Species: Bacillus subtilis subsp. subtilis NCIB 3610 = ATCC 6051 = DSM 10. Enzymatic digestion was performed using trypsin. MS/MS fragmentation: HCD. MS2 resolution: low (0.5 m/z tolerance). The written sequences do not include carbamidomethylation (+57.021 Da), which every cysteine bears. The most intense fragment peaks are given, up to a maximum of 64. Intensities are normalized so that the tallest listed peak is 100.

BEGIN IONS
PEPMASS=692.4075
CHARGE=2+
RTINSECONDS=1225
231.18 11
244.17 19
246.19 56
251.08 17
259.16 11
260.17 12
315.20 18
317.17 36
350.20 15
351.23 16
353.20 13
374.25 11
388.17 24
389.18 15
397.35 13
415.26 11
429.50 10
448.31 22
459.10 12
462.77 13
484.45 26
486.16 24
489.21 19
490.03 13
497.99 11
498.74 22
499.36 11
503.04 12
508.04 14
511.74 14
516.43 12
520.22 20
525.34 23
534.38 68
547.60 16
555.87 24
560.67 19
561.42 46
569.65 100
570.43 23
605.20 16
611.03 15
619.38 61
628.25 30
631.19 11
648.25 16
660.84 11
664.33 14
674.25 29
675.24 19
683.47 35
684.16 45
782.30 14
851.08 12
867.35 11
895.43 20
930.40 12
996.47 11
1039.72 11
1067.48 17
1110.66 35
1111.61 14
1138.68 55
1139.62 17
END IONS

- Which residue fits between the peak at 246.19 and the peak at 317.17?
  The match is alanine (A): gap 70.98, residue mass 71.04.

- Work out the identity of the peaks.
  246.19 (y2); 317.17 (y3); 388.17 (y4); 486.16 (b4); 489.21 (y5); 534.38 (b10++); 619.38 (b12++ or y12-H2O++); 628.25 (y12++); 683.47 (p-H2O++); 684.16 (p-NH3++); 782.30 (b7); 895.43 (b8); 996.47 (b9); 1067.48 (b10); 1138.68 (b11); 1139.62 (b11 isotope)

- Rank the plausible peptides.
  {"KSNRPAQLTAAVK": "99%"}

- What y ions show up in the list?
  y2, y3, y4, y5 and y12.

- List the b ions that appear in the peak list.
  b4, b7, b8, b9, b10 and b11.

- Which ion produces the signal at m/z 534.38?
  The signal at m/z 534.38 is annotated b10++: the first 10 residues (KSNRPAQLTA), charge 2+.